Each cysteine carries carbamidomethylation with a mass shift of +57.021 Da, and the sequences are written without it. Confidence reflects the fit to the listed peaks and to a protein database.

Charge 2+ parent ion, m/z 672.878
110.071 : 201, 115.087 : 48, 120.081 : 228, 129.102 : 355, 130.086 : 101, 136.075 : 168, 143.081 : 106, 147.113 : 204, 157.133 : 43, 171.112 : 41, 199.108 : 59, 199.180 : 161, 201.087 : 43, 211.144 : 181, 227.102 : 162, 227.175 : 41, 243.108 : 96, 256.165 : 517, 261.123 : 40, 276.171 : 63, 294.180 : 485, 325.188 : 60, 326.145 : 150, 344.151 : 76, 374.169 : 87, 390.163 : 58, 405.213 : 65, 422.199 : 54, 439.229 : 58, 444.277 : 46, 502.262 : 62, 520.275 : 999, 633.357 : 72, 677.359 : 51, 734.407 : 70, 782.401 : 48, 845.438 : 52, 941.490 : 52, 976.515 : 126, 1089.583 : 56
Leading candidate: AAIINQTIPEFK
Probability correct: 99%
Lower-ranked matches: nothing close
Molecular formula: C62H101N15O18 | Share of listed intensity explained: 79% | Backbone bonds with an ion: 8 of 11 | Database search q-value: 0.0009 | Order not fixed by the main ion series: N5-Q6, P9-E10
Identified fragments: y4 (520.275) | b3 (256.165) | y2 (294.180) | y1-H2O (129.102) | immonium F (120.081) | y1 (147.113) | internal IP (211.144) | internal PE (227.102) | internal II-CO (199.180) | y8 (976.515) | b2 (143.081) | y1-NH3 (130.086) | internal NQ (243.108) | internal PEF (374.169) | y5 (633.357) | y6 (734.407) | y3-H2O (405.213) | y2-H2O (276.171) | y4-H2O (502.262) | internal PE-CO (199.108) | y9 (1089.583) | y7-NH3 (845.438) | a2 (115.087) | internal II (227.175)

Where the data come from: Proteolytic enzyme: trypsin. Setup: Q Exactive, HCD.